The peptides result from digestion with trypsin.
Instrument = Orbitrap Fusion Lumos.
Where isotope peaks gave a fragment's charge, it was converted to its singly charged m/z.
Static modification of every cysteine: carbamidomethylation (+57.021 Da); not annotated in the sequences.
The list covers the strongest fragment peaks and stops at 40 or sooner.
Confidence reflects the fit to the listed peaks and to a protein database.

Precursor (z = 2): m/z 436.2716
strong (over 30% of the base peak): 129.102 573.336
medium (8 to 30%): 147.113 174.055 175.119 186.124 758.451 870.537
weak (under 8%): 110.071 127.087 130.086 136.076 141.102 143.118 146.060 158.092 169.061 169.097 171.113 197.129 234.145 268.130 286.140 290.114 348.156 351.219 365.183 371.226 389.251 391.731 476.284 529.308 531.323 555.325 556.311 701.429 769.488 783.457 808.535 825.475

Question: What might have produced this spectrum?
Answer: IGKPSTIR
Assignment confidence: confident

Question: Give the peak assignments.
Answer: a2 (143.118) | y1-17 (158.092) | b2 (171.113) | y1 (175.119) | int(GK) (186.124) | int(PST-18) (268.130) | int(PST) (286.140) | y6^2+ (351.219) | y3 (389.251) | y4 (476.284) | y5-18 (555.325) | y5-17 (556.311) | y5 (573.336) | y6 (701.429) | y7 (758.451)

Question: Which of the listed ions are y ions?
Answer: y1, y3, y4, y5, y6 and y7.

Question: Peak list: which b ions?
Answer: b2.

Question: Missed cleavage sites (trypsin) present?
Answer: Zero missed sites.